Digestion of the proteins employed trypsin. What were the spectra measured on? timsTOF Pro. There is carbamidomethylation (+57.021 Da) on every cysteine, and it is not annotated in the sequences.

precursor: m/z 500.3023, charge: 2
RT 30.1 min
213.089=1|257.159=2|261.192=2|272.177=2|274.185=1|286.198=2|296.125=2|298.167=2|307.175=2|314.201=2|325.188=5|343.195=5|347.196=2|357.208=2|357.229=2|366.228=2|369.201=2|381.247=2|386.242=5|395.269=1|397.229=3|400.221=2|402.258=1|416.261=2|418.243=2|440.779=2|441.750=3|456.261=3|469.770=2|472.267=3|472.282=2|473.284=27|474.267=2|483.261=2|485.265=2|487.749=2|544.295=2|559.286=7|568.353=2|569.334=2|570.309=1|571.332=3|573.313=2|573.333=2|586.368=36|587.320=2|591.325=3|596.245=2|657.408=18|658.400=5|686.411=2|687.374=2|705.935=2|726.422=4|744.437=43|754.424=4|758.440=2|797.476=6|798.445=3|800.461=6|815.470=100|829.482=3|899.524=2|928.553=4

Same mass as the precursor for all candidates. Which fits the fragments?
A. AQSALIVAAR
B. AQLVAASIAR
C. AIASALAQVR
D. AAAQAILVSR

C, i.e. AIASALAQVR.

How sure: 0.99
Labelled peaks:
274.185,y2
473.284,y4
586.368,y5
657.408,y6
744.437,y7
815.470,y8
928.553,y9
343.195,b4
726.422,b8
257.159,y2-NH3
456.261,y4-NH3
569.334,y5-NH3
797.476,y8-H2O
798.445,y8-NH3
325.188,b4-H2O